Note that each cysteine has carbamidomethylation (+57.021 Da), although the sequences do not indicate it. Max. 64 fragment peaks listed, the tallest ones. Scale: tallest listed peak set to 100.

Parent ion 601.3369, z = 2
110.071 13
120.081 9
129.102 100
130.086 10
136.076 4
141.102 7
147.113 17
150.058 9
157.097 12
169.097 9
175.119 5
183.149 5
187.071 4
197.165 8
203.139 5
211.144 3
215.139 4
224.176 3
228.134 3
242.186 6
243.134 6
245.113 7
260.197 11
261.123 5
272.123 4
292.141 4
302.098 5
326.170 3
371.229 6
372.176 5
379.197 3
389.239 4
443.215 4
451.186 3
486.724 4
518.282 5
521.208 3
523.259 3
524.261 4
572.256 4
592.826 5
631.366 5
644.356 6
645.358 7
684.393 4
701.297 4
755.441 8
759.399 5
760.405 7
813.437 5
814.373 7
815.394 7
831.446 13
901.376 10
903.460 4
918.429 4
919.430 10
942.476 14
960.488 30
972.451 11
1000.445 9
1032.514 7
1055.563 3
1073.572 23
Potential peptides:
  KLEAELEELK, firm, 99%
Monoisotopic mass: 1200.6602 Da | Precursor error: -0.8 ppm | Backbone bonds with an ion: 9 of 9 | Precursor neutral mass: 1200.659 Da
Ion assignments:
| m/z | ion |
|---|---|
| 129.102 | y1-H2O |
| 130.086 | y1-NH3 |
| 147.113 | y1 |
| 224.176 | b2-H2O |
| 242.186 | b2 |
| 260.197 | y2 |
| 371.229 | b3 |
| 372.176 | int ELE |
| 389.239 | y3 |
| 443.215 | int LEAE |
| 518.282 | y4 |
| 592.826 | prec-NH3(2+) |
| 631.366 | y5 |
| 684.393 | b6 |
| 760.405 | y6 |
| 813.437 | b7 |
| 831.446 | y7 |
| 942.476 | b8 |
| 960.488 | y8 |
| 1055.563 | b9 |
| 1073.572 | y9 |

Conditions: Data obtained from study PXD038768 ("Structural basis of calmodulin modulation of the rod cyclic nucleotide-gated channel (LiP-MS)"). The sample analysed here came from Bos taurus. enzyme=trypsin. Fragmentation was carried out by HCD, with Orbitrap Exploris 480 as the instrument.